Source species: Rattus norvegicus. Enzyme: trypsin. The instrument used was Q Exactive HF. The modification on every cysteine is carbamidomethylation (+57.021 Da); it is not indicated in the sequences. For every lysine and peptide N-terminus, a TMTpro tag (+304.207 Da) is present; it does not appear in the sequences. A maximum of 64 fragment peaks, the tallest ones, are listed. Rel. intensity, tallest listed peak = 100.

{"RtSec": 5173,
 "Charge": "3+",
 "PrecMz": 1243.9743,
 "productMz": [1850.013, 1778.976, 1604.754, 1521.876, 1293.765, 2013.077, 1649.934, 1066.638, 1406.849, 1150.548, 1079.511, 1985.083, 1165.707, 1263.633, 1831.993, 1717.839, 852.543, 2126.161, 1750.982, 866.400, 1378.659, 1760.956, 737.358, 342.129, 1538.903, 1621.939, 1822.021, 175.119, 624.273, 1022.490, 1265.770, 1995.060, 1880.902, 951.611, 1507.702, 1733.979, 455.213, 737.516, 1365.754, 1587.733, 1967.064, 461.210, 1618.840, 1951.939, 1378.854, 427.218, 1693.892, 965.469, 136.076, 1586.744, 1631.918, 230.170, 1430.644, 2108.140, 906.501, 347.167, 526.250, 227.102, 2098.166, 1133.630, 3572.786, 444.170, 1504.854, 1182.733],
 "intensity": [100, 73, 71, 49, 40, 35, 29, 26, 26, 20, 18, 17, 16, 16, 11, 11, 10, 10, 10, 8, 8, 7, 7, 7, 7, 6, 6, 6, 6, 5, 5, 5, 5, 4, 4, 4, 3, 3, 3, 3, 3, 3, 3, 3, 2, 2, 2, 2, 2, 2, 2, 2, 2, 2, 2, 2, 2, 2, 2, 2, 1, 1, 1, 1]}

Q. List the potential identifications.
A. KDVDVQIDQEAYLPEDIAGGVEIYNGDR
Confidence in the match: near certain

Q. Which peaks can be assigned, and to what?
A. 136.076: Y immonium, 175.119: y1, 227.102: int(PE), 342.129: int(PED), 347.167: y3, 444.170: int(DQEA), 455.213: int(LPED), 461.210: y4, 526.250: int(PEDIA), 624.273: y5, 737.358: y6, 737.516: b1, 852.543: b2, 866.400: y7, 951.611: b3, 965.469: y8, 1022.490: y9, 1066.638: b4, 1079.511: y10, 1150.548: y11, 1165.707: b5, 1263.633: y12, 1265.770: a6, 1293.765: b6, 1378.659: y13, 1378.854: a7, 1406.849: b7, 1504.854: b8-NH3, 1507.702: y14, 1521.876: b8, 1586.744: y15-H2O, 1587.733: y15-NH3, 1604.754: y15, 1621.939: a9, 1631.918: b9-H2O, 1649.934: b9, 1717.839: y16, 1750.982: a10, 1760.956: b10-H2O, 1778.976: b10, 1822.021: a11, 1831.993: b11-H2O, 1850.013: b11, 1880.902: y17, 1951.939: y18, 1985.083: a12, 1995.060: b12-H2O, 2013.077: b12, 2098.166: a13, 2108.140: b13-H2O, 2126.161: b13

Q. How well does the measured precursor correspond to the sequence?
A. The mass error is -0.5 ppm, as the calculated m/z is 1243.9750.

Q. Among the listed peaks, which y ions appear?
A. y1, y3, y4, y5, y6, y7, y8, y9, y10, y11, y12, y13, y14, y15, y16, y17 and y18.

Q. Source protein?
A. ATPase H+ transporting V1 subunit E1 (Atp6v1e1, A0A8I6GFS9), residues 169 to 196.

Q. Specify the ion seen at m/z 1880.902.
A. mz=1880.902; ion=y17; description=the last 17 residues (YLPEDIAGGVEIYNGDR), charge 1+